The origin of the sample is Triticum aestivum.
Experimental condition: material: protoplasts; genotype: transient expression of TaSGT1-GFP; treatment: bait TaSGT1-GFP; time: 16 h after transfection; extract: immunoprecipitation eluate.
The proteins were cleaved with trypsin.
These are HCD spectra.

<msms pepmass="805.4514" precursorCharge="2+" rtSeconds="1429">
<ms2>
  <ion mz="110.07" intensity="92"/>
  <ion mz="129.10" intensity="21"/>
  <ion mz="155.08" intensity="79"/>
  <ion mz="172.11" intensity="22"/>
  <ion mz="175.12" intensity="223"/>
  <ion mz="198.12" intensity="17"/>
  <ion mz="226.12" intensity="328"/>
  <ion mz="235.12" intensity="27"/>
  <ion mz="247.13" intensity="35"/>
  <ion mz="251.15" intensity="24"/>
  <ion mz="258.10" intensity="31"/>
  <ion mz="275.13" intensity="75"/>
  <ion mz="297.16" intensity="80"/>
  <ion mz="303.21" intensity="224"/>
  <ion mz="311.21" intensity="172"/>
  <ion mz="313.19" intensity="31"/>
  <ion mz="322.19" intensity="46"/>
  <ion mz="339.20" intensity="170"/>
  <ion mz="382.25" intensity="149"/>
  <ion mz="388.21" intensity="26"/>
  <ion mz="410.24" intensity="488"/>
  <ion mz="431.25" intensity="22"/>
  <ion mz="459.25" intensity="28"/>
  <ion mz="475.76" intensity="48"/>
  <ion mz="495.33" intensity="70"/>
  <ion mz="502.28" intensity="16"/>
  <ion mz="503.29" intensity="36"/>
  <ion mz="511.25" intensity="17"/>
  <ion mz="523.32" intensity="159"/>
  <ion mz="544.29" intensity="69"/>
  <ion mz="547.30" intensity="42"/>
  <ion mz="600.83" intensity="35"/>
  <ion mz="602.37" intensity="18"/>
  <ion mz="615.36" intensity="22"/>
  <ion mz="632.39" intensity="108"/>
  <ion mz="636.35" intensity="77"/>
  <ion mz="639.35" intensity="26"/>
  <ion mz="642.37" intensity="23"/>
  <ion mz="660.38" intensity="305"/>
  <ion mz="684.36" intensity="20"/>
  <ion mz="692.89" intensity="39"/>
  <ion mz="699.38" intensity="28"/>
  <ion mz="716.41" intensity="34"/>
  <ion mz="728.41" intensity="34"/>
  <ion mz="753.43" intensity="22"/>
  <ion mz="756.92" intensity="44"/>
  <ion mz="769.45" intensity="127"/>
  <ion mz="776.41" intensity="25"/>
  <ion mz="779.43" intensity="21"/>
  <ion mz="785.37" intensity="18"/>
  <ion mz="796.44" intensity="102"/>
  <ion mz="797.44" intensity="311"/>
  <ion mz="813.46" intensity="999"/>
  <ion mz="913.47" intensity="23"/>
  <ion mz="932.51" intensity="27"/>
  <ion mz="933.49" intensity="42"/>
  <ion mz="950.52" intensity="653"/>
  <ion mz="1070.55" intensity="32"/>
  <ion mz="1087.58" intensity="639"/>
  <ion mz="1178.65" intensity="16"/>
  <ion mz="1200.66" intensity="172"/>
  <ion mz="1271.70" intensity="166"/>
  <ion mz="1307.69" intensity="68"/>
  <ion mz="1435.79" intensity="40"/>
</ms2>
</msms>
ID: PGAIAIHHPNVAEKR
Match probability: 0.99
Precursor error: +2.1 ppm | Matched intensity: 95% | Bonds covered: 14 of 14 | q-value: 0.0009 | Source protein: Protease 1 (P15636) | Taxon: Achromobacter lyticus | Termini: one end was not made by the enzyme | Stretches of unproven order: none
Fragment matches: 110.07 [Imm-H], 155.08 [b2], 175.12 [y1], 198.12 [a3], 226.12 [b3], 235.12 [internal HP], 247.13 [internal HH-CO], 251.15 [internal IH], 275.13 [internal HH], 303.21 [y2], 311.21 [a4], 313.19 [internal GAIA], 322.19 [internal AIH], 339.20 [b4], 382.25 [a5], 388.21 [internal IHH], 410.24 [b5], 459.25 [internal AIHH], 475.76 [y8^2], 495.33 [a6], 503.29 [y4], 511.25 [internal PNVAE], 523.32 [b6], 544.29 [y9^2], 600.83 [y10^2], 602.37 [y5], 632.39 [a7], 636.35 [y11^2], 639.35 [internal PNVAEK], 642.37 [b7-H2O], 660.38 [b7], 692.89 [y12^2], 699.38 [y6-NH3], 716.41 [y6], 728.41 [y13^2], 756.92 [y14^2], 769.45 [a8], 779.43 [b8-H2O], 796.44 [precursor-H2O^2], 797.44 [b8], 813.46 [y7], 932.51 [y8-H2O], 933.49 [y8-NH3], 950.52 [y8], 1070.55 [y9-NH3], 1087.58 [y9], 1178.65 [b12], 1200.66 [y10], 1271.70 [y11], 1307.69 [b13], 1435.79 [b14]